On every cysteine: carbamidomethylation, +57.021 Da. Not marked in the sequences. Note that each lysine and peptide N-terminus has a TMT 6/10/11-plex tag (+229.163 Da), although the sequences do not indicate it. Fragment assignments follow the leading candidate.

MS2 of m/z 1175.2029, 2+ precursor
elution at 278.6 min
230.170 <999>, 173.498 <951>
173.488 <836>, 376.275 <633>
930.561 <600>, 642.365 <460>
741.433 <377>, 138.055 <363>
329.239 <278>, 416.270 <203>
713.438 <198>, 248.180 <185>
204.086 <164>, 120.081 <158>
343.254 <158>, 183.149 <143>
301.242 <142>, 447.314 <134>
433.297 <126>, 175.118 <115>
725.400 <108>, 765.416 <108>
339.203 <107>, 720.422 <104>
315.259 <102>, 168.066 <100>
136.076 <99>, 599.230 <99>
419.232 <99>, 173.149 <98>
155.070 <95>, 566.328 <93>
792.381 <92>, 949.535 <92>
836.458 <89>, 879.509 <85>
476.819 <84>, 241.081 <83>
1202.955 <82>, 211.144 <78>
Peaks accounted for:
y1 +K	376.275
y2 +A	447.314
y4 +IC	720.422
y6 +PL	930.561
b1 +V	329.239
b2 +S	416.270
b4 +PE	642.365
b5 +V	741.433
a1	301.242
a5	713.438
internal-PLQ	339.203
internal-PLQNL	566.328
intact tag	230.170
Assignment: VSPEVPLQNLLPLICAK
Reliability: 99%
Lower-ranked matches: none
Mods: only the fixed ones
Formula: C102[13C]8H187N23[15N]2O28S
Calculated mass: 2348.3907 Da
Precursor mass error: +0.2 ppm
Share of listed intensity explained: 47%
Bond coverage: 8 of 16
Order not fixed by the main ion series: P3-E4, P6-L11, P12-L13, I14-C15

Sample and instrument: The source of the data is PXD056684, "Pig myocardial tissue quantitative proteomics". Organism of origin: Sus scrofa domesticus. The sample: strain: Large White; material: myocardial tissue. Cleavage enzyme: trypsin. The measurements used Orbitrap Fusion as the mass spectrometer and HCD for fragmentation.